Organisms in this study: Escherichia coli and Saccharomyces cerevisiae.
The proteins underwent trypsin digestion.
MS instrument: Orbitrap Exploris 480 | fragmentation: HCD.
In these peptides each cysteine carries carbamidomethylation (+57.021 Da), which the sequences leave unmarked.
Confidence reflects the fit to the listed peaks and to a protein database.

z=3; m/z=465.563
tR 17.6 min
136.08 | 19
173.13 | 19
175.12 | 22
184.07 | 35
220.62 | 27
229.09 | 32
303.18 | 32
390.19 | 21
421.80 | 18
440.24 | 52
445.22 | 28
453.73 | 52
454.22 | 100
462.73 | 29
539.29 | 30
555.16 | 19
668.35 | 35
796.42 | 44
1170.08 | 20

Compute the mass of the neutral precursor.
The value is 1393.667 Da, the product of (m/z − 1.00728) and 3.

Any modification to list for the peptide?
Negative.

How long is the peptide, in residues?
It contains 11 residues.

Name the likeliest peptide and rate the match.
NNELQQEVHQR - 0.99

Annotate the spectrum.
y(1) (175.12), y(3)++ (220.62), b(2) (229.09), y(2) (303.18), y(6)-NH3++ (390.19), y(3) (440.24), y(7)-H2O++ (453.73), y(7)-NH3++ (454.22), y(7)++ (462.73), y(5) (668.35), y(6) (796.42)

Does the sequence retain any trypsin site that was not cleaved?
Zero.

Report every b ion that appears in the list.
b2.

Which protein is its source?
Bifunctional uridylyltransferase/uridylyl-removing enzyme (glnD, Q8X8Y6, Escherichia coli), residues 869 to 879.

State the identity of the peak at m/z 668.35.
For m/z 668.35, the assignment is y(5): the last 5 residues (EVHQR), charge 1+.